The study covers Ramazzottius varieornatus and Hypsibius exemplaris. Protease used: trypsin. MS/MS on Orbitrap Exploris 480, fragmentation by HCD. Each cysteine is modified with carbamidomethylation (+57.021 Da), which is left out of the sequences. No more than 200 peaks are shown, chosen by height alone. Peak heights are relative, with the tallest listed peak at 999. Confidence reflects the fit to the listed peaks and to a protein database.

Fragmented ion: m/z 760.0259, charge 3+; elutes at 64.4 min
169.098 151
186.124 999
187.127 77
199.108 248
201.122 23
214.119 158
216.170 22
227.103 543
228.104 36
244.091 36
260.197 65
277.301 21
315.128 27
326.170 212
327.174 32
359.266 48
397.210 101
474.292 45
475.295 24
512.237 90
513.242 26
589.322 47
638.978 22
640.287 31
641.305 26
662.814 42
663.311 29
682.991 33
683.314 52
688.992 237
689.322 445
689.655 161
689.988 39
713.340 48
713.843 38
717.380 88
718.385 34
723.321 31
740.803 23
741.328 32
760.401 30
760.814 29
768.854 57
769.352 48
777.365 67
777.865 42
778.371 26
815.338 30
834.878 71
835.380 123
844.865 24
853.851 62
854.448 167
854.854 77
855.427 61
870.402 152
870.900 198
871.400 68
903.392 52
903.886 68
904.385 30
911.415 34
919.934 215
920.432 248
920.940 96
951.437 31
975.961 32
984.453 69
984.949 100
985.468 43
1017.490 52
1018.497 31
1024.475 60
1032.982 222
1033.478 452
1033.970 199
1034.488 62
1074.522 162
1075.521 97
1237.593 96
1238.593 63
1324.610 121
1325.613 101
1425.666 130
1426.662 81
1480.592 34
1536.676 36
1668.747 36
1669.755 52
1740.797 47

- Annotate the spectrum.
  186.12,a2+
187.13,a2+ 13C
199.11,int PE-CO
214.12,b2+
227.10,int PE
228.10,int PE 13C
244.09,int DQ
260.20,y2+
315.13,int ADQ
326.17,int VPE
327.17,int VPE 13C
359.27,y3+
397.21,int PEVA
474.29,y4+
475.30,y4+ 13C
512.24,int PEVAD
513.24,int PEVAD 13C
589.32,y5+
662.81,y11++
663.31,y11++ 13C
688.99,y18+++
689.32,y18+++ 13C
689.66,y18+++ 13C2
689.99,y18+++ 13C3
713.34,y12++
713.84,y12++ 13C
717.38,y6+
718.39,y6+ 13C
768.85,y13-NH3++
769.35,y13-NH3++ 13C
777.37,y13++
777.87,y13++ 13C
778.37,y13++ 13C2
834.88,y14++
835.38,y14++ 13C
854.45,y7+
870.40,y15++
870.90,y15++ 13C
871.40,y15++ 13C2
911.42,y16-NH3++
919.93,y16++
920.43,y16++ 13C
920.94,y16++ 13C2
984.45,y17++
984.95,y17++ 13C
1017.49,y8+
1018.50,y8+ 13C
1032.98,y18++
1033.48,y18++ 13C
1074.52,y9+
1075.52,y9+ 13C
1237.59,y10+
1238.59,y10+ 13C
1324.61,y11+
1325.61,y11+ 13C
1425.67,y12+
1426.66,y12+ 13C
1668.75,y14+
1669.76,y14+ 13C

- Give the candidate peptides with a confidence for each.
  NVPEVADQTSYGYHQDDVIK
Probability correct: 0.99